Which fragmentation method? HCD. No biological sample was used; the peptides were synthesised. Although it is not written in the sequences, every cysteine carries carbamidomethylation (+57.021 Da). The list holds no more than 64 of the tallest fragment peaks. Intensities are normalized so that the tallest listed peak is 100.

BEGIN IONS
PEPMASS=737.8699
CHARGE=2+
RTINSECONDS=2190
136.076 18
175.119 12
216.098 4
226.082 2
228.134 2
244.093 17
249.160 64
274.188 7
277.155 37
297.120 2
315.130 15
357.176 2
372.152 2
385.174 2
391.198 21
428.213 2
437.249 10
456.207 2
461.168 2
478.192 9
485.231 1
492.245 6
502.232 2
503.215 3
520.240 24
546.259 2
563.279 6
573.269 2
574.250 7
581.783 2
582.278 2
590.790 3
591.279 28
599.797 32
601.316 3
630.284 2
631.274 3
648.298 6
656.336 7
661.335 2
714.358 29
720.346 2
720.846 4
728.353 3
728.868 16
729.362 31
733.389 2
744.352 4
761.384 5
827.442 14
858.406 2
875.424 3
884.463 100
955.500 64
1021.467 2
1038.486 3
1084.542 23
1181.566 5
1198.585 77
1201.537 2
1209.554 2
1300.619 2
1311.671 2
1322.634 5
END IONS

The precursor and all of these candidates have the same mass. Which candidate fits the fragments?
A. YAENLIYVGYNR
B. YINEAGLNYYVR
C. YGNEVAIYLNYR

B, sequence YINEAGLNYYVR. Matches (b and y ions) = 7 for A, 21 for B and 4 for C.

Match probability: 99%
Fragment ions: 884.463 = y7; 1198.585 = y10; 249.160 = a2; 955.500 = y8; 277.155 = b2; 599.797 = y10(2+); 729.362 = precursor-NH3(2+); 714.358 = y5; 591.279 = b5; 520.240 = b4; 1084.542 = y9; 391.198 = b3; 136.076 = immonium Y; 244.093 = int. NE; 728.868 = precursor-H2O(2+); 315.130 = int. NEA; 827.442 = y6; 175.119 = y1; 437.249 = y3; 274.188 = y2; 574.250 = b5-NH3; 656.336 = y11(2+); 492.245 = a4; 648.298 = b6; 563.279 = a5; 761.384 = b7; 1181.566 = y10-NH3; 216.098 = int. NE-CO; 744.352 = b7-NH3; 590.790 = y10-H2O(2+); 503.215 = b4-NH3; 1038.486 = b9; 875.424 = b8; 631.274 = b6-NH3; 372.152 = int. NEAG; 226.082 = int. NE-H2O; 428.213 = int. INEA; 1300.619 = b11; 573.269 = b5-H2O; 733.389 = a7; 630.284 = b6-H2O; 1021.467 = b9-NH3; 297.120 = int. NEA-H2O; 502.232 = b4-H2O; 1311.671 = y11; 357.176 = int. INE; 858.406 = b8-NH3; 228.134 = int. IN